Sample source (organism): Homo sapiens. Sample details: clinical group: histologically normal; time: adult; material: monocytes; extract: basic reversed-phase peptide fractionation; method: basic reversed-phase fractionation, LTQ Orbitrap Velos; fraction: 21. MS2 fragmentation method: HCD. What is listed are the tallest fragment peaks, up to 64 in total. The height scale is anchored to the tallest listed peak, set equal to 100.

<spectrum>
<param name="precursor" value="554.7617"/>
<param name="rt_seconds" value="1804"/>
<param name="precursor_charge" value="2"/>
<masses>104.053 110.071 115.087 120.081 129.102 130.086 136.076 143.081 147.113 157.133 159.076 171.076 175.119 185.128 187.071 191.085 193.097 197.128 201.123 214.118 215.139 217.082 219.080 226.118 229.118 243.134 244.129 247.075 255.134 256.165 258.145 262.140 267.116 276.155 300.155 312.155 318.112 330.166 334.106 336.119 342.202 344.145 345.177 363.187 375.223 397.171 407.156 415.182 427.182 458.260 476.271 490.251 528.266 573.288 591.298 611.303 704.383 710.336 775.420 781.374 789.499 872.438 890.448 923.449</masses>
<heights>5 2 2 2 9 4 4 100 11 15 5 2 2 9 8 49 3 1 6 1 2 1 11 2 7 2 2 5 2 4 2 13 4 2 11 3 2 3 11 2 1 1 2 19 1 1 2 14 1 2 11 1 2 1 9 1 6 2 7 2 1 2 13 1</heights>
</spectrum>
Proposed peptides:
1. SMDALDLTDK (high, 99%)
Modifications: none
Molecular formula: C45H77N11O19S
Monoisotopic mass: 1107.5118 Da
Intensity explained: 64%
Protein's organism: Homo sapiens
Precursor neutral mass: 1107.509 Da
Residues the ladder does not order: S1-M2
Peaks accounted for: 147.11: y1, 262.14: y2, 363.19: y3, 476.27: y4, 591.30: y5, 704.38: y6, 775.42: y7, 890.45: y8, 219.08: b2, 334.11: b3, 129.10: y1-H2O, 130.09: y1-NH3, 244.13: y2-H2O, 345.18: y3-H2O, 458.26: y4-H2O, 573.29: y5-H2O, 872.44: y8-H2O, 191.09: a2, 157.13: internal-AL-CO, 159.08: internal-DA-CO, 185.13: internal-AL, 187.07: internal-DA, 197.13: internal-LT-H2O, 201.12: internal-LD-CO, 215.14: internal-LT, 217.08: internal-TD, 229.12: internal-LD, 247.08: internal-MD, 300.16: internal-DAL, 312.16: internal-DLT-H2O, 318.11: internal-MDA, 330.17: internal-DLT, 342.20: internal-LDL, 415.18: internal-DALD, 104.05: imm(M)